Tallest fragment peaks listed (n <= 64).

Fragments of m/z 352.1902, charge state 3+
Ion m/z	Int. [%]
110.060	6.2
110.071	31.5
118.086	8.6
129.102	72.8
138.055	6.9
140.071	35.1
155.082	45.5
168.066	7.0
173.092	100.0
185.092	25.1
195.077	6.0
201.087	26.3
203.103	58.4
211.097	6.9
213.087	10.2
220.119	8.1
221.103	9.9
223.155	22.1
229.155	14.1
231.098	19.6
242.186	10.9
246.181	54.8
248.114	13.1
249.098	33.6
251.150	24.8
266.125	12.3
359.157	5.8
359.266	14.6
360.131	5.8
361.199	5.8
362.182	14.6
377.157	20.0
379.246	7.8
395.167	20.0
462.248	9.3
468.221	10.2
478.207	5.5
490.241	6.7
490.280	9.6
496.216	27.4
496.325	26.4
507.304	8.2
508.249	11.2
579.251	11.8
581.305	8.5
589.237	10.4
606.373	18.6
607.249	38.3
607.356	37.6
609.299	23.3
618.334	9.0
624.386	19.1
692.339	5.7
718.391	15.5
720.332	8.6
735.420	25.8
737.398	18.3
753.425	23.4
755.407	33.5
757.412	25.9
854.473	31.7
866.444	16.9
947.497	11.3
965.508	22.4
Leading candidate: AETEQHIKV
Posterior probability: 0.99
Chemical formula: C45H75N13O16
Matched intensity: 41%
Bonds covered: 7 of 8
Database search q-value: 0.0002
Source protein: Arf-GAP with Rho-GAP domain, ANK repeat and PH domain-containing protein 1 (ARAP1, Q96P48)
Protein positions: 1185-1193
Taxon: Homo sapiens
Observed mass: 1053.549 Da
Residues whose order the peaks leave open: A1-E2
Ion assignments: 118.086 -> y_1; 246.181 -> y_2; 359.266 -> y_3; 496.325 -> y_4; 624.386 -> y_5; 753.425 -> y_6; 854.473 -> y_7; 201.087 -> b_2; 229.155 -> y_2-NH3; 607.356 -> y_5-NH3; 735.420 -> y_6-H2O; 965.508 -> y_8-H2O; 173.092 -> a_2; 359.157 -> int TEQ; 377.157 -> int EQH-H2O; 379.246 -> int HIK; 395.167 -> int EQH; 496.216 -> int TEQH; 507.304 -> int QHIK; 508.249 -> int EQHI; 110.071 -> Imm-H

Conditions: The sample was obtained from Homo sapiens. Sample conditions: material: primary tumor tissue (large intestine); clinical group: mucinous adenocarcinoma; extract: HLA class I peptides (W6/32 immunoprecipitation). The spectra come from peptides that were not subjected to protease digestion. MS/MS acquired on Orbitrap Ascend.